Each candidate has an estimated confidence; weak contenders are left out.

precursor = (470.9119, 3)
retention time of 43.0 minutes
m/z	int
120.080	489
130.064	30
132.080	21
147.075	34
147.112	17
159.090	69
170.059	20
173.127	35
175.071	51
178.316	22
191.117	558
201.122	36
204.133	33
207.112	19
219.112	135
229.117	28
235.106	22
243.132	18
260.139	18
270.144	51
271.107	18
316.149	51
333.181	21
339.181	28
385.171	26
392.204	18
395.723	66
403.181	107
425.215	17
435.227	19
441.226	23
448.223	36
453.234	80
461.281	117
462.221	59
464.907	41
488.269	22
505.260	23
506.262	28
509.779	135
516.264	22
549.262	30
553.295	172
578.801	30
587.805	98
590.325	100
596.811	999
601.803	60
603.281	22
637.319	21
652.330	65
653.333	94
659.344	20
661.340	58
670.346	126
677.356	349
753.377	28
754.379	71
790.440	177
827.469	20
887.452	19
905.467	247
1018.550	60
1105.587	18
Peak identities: 120.080 = F immonium, 147.075 = int(SS-CO), 147.112 = y1, 173.127 = int(SL-CO), 175.071 = int(SS), 191.117 = a2, 201.122 = int(SL), 207.112 = int(FS-CO), 219.112 = b2, 229.117 = int(LD), 235.106 = int(FS), 316.149 = int(SLD), 339.181 = y6++, 395.723 = y7++, 403.181 = int(SSLD), 453.234 = y8++, 461.281 = y4, 464.907 = precursor-H2O+++, 506.262 = b5, 509.779 = y9++, 553.295 = y10++, 587.805 = y11-H2O++, 590.325 = y5, 596.811 = y11++, 603.281 = b6-H2O, 659.344 = y6-H2O, 661.340 = y12-H2O++, 670.346 = y12++, 677.356 = y6, 790.440 = y7, 887.452 = y8-H2O, 905.467 = y8, 1018.550 = y9, 1105.587 = y10
Top hit: AFSSLDLSEGTRK [0.99]
Mods: none | Chemical formula: C60H99N17O22 | Share of listed intensity explained: 82% | Backbone bonds with an ion: 10 of 12 | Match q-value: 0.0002 | Residues whose order the peaks leave open: G10-R12

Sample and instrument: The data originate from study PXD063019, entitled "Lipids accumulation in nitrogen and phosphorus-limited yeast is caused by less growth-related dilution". The study's record names Yarrowia lipolytica and Rhodotorula toruloides. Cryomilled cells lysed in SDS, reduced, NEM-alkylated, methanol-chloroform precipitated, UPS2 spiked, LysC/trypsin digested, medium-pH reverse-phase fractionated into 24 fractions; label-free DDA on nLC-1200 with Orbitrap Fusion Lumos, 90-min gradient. Proteolysis: trypsin. Fragmentation technique: HCD.